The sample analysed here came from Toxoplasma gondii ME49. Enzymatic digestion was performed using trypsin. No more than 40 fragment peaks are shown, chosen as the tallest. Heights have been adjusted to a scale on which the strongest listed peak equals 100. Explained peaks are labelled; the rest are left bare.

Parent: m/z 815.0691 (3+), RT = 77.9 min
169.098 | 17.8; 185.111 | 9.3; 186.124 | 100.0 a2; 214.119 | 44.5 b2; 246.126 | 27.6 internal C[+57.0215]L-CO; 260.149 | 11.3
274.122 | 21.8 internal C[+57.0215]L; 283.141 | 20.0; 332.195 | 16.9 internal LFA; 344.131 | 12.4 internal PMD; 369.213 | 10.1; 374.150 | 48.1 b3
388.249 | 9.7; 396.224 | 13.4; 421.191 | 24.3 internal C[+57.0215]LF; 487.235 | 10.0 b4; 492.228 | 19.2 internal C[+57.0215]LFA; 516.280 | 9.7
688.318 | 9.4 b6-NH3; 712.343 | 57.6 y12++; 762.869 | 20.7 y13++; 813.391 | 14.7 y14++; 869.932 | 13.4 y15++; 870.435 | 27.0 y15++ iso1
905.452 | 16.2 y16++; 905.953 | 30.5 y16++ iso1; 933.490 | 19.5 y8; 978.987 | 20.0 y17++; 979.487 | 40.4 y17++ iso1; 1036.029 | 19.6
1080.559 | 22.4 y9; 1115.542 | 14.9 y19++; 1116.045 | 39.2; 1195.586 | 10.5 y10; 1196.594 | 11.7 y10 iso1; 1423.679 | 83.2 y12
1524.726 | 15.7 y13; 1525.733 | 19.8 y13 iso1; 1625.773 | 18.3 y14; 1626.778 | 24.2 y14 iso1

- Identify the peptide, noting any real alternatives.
  NVC[+57.0215]LFALTTPMDFGTEEEKLK
Posterior probability: 99%